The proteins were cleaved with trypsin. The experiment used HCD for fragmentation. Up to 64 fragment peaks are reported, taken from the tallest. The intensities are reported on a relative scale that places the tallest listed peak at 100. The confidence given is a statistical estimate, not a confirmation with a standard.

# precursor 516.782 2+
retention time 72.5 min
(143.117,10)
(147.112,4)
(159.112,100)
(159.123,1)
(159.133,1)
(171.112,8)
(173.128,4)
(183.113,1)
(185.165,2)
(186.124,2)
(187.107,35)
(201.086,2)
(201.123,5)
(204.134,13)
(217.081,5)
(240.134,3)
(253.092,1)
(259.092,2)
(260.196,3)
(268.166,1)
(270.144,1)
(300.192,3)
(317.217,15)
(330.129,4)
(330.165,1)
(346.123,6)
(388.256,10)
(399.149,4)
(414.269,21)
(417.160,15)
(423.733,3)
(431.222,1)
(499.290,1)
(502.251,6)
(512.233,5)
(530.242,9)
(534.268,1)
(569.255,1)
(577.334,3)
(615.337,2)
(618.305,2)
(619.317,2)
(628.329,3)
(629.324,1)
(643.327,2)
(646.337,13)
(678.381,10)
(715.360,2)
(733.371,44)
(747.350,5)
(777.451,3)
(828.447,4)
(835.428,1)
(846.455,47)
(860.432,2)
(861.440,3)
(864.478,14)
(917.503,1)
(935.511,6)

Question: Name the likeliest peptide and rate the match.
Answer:
1. SVLSEEALGK	99%

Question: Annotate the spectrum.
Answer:
143.117: LG-CO internal
147.112: y1
159.112: a2
171.112: LG internal
173.128: LS-CO internal
183.113: LS-H2O internal
186.124: y2-H2O
187.107: b2
201.086: EA internal
201.123: LS internal
204.134: y2
217.081: SE internal
259.092: EE internal
300.192: b3
317.217: y3
330.129: EEA internal
330.165: LSE internal
346.123: SEE internal
388.256: y4
417.160: SEEA internal
423.733: y8^2
499.290: y5-H2O
628.329: y6-H2O
646.337: y6
715.360: y7-H2O
733.371: y7
828.447: y8-H2O
846.455: y8

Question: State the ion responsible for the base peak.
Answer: The peak at m/z 159.112 is assigned to a2, which represents the first 2 residues (SV), charge 1+, minus CO.

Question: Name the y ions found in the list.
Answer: y1, y2, y3, y4, y6, y7 and y8.